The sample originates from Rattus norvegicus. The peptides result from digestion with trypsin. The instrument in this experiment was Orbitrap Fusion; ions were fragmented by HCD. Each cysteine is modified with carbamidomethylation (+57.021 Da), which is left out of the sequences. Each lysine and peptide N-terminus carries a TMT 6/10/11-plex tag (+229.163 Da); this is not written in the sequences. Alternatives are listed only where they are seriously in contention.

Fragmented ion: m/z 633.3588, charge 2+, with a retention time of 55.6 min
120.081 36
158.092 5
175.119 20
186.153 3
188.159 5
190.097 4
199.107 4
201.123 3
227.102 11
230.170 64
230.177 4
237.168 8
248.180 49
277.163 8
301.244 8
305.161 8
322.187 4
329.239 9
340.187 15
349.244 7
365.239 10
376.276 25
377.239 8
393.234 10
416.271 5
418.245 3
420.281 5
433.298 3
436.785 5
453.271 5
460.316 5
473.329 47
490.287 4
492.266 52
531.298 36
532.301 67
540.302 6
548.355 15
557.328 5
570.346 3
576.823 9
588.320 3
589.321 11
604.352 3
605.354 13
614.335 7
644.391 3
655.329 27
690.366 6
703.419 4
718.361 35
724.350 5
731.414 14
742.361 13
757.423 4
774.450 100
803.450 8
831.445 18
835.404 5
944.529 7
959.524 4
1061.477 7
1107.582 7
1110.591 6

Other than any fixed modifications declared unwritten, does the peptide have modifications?
Modifications to report: none.

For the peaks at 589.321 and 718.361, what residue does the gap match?
The gap is 129.040, which matches glutamate (E), residue mass 129.043.

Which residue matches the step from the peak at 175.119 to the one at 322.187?
gap=147.068; residue=phenylalanine (F); residue mass=147.068

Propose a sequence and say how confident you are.
FDPELLFR
Certainty: near certain, 99%
Close rivals: -

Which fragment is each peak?
120.08 is imm(F) | 158.09 is y1-NH3+ | 175.12 is y1+ | 230.17 is cleaved tag | 305.16 is y2-NH3+ | 322.19 is y2+ | 340.19 is internal PEL | 349.24 is a1+ | 377.24 is b1+ | 418.25 is y3-NH3+ | 453.27 is internal PELL | 492.27 is b2+ | 548.36 is y4+ | 589.32 is b3+ | 690.37 is a4+ | 718.36 is b4+ | 757.42 is y6-NH3+ | 774.45 is y6+ | 803.45 is a5+ | 831.45 is b5+ | 944.53 is b6+